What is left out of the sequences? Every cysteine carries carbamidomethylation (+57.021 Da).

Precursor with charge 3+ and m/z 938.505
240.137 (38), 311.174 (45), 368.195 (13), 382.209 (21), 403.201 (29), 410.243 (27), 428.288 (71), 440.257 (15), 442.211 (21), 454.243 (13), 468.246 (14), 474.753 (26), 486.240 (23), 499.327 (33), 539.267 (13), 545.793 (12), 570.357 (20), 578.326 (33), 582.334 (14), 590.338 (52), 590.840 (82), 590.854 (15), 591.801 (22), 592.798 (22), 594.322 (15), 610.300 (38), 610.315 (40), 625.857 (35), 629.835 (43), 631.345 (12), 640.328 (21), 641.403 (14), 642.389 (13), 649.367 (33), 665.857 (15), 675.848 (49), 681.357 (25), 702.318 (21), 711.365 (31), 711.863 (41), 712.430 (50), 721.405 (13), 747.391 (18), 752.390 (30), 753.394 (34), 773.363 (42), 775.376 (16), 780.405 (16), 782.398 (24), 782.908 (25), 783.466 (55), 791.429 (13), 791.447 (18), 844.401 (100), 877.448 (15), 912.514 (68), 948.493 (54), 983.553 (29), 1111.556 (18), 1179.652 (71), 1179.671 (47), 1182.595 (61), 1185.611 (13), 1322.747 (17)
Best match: YAPAPMAAAPAAAPVAAAAPVAEAAAAAPALK, 0.90
PTMs: none; Monoisotopic mass: 2812.4946 Da; Intensity explained: 36%; Bonds covered: 14 of 31; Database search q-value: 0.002; From protein: Biotin carboxyl carrier protein of acetyl-CoA carboxylase (ID616_03215, A0ABD7BEA7); Taxon: Pseudomonas putida; Termini: one end was not made by the enzyme
Peak identities:
240.137 38 ?
311.174 45 ?
368.195 13 ?
382.209 21 ?
403.201 29 b4
410.243 27 ?
428.288 71 y4
440.257 15 ?
442.211 21 internal-PMAAA
454.243 13 ?
468.246 14 internal-PVAEA
474.753 26 ?
486.240 23 ?
499.327 33 y5
539.267 13 internal-PAPMAA
545.793 12 ?
570.357 20 y6
578.326 33 ?
582.334 14 ?
590.338 52 y13(2+)
590.840 82 ?
590.854 15 ?
591.801 22 ?
592.798 22 ?
594.322 15 ?
610.300 38 ?
610.315 40 ?
625.857 35 y14(2+)
629.835 43 ?
631.345 12 ?
640.328 21 ?
641.403 14 y7
642.389 13 ?
649.367 33 ?
665.857 15 ?
675.848 49 ?
681.357 25 ?
702.318 21 b7
711.365 31 ?
711.863 41 ?
712.430 50 y8
721.405 13 ?
747.391 18 ?
752.390 30 ?
753.394 34 ?
773.363 42 b8
775.376 16 ?
780.405 16 ?
782.398 24 ?
782.908 25 ?
783.466 55 y9
791.429 13 ?
791.447 18 ?
844.401 100 b9
877.448 15 ?
912.514 68 y10
948.493 54 ?
983.553 29 y11
1111.556 18 ?
1179.652 71 ?
1179.671 47 y13
1182.595 61 ?
1185.611 13 ?
1322.747 17 ?

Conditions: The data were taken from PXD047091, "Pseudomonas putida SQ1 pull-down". The biological source of the sample is Pseudomonas putida. Sample details: strain: SQ1; material: cell lysate; medium: sulfoquinovose; extract: streptavidin pull-down, on-bead digest. For digestion, trypsin was used. Instrument = Bruker Daltonics timsTOF series.